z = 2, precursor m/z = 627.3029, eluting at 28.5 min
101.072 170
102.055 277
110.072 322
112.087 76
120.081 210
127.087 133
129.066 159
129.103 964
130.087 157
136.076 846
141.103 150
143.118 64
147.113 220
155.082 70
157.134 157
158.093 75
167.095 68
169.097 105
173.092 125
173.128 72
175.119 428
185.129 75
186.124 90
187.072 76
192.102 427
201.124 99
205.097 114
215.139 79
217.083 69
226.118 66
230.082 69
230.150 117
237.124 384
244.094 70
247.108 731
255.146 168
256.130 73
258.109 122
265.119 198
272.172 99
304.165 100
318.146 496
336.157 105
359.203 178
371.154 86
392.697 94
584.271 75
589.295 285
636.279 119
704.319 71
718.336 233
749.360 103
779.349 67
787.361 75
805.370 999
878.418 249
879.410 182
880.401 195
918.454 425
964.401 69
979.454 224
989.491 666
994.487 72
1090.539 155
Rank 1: YTALSETESPR
How sure: very high, 99%
Could also be: none in contention
Error: -1.8 ppm
Share of listed intensity explained: 57%
Protein match: Sulfotransferase 2A1 (SULT2A1, Q06520)
Position in protein: 84-94
Measured neutral mass: 1252.591 Da
Residues the ladder does not order: T7-E8
Interpreted peaks: 102.06 immonium E; 112.09 immonium R-17; 136.08 immonium Y; 155.08 int. TA-18; 157.13 int. AL-28; 158.09 y1-17; 173.09 int. TA; 173.13 int. LS-28; 175.12 y1; 185.13 int. AL; 201.12 int. LS; 217.08 int. SE; 237.12 a2; 247.11 b2-18; 255.15 y2-17; 265.12 b2; 272.17 y2; 318.15 b3-18; 336.16 b3; 359.20 y3; 589.30 y5; 718.34 y6; 787.36 y7-18; 805.37 y7; 918.45 y8; 989.49 y9; 1090.54 y10

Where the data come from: Sample origin: Homo sapiens. Recorded for this sample: material: liver tissue; method: LC-MS/MS, Q Exactive HF. The peptide ions were fragmented by HCD.